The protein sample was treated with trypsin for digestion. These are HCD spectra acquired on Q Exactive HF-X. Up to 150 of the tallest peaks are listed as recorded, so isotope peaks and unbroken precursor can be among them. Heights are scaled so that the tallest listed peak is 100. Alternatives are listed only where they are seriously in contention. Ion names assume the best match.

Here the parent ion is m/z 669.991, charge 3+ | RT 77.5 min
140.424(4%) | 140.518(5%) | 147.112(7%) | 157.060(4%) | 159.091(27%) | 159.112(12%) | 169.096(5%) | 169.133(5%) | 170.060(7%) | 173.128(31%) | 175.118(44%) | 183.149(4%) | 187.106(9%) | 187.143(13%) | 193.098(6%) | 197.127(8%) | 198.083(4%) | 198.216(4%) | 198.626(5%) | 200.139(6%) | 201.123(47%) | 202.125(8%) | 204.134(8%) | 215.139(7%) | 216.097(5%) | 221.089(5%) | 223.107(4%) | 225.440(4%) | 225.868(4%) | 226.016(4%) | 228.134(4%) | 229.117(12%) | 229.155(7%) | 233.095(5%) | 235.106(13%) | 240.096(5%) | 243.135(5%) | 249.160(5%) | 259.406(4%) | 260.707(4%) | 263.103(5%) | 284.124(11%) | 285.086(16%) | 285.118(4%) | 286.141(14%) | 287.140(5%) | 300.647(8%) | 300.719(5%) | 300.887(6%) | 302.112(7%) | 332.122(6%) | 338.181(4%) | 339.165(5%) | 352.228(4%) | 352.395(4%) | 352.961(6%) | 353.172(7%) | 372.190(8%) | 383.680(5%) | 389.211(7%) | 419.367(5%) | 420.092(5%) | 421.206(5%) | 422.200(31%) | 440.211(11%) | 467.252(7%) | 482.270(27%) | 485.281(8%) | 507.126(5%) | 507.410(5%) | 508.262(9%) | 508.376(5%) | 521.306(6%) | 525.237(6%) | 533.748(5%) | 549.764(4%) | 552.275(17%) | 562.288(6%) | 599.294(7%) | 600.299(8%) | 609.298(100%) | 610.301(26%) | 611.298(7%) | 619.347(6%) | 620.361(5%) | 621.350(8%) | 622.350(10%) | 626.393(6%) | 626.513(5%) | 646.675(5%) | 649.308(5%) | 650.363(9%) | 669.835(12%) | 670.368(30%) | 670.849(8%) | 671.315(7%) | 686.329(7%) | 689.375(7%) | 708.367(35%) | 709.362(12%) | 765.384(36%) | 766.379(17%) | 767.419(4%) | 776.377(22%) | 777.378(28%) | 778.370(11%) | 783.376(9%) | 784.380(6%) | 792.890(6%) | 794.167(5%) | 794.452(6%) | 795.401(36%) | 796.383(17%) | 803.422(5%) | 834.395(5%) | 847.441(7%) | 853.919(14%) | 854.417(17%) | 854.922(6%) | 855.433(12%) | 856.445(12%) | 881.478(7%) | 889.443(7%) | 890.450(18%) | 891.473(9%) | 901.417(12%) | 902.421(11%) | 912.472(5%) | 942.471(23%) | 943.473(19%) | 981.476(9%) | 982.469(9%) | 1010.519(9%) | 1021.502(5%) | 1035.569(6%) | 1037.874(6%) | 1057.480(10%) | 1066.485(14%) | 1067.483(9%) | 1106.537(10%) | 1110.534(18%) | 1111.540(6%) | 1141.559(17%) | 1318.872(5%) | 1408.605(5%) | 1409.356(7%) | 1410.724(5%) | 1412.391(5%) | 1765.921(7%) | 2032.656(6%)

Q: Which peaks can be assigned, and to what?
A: 175.118 [y1] | 389.211 [y3] | 552.275 [y4] | 609.298 [y5] | 708.367 [y6] | 795.401 [y7] | 942.471 [y8] | 1057.480 [y9] | 853.919 [y15 2+] | 302.112 [b2] | 783.376 [b6] | 1066.485 [b9] | 533.748 [b9 2+] | 372.190 [y3-NH3] | 777.378 [y7-H2O] | 778.370 [y7-NH3] | 1110.534 [y10-H2O] | 796.383 [y14-H2O 2+] | 383.680 [b6-NH3 2+] | 525.237 [b9-NH3 2+] | 284.124 [internal DPA] | 482.270 [internal DPRL] | 650.363 [internal PRLDPA] | 159.091 [imm(W)] | 610.301 [y5 13C] | 784.380 [b6 13C] | 854.417 [y15 2+ 13C] | 854.922 [y15 2+ 13C2] | 943.473 [y8 13C] | 1067.483 [b9 13C] | 1111.540 [y10-H2O 13C]

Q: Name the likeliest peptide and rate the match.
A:
* WDPRLDPADFSVGYVDR	98%
Probably co-isolated: MRDPVSSQYSSFLFWR/3 at m/z 669.33, with 508.262 [y3] | 599.294 [b5] | 621.350 [y4] | 686.329 [b6] | 901.417 [b8]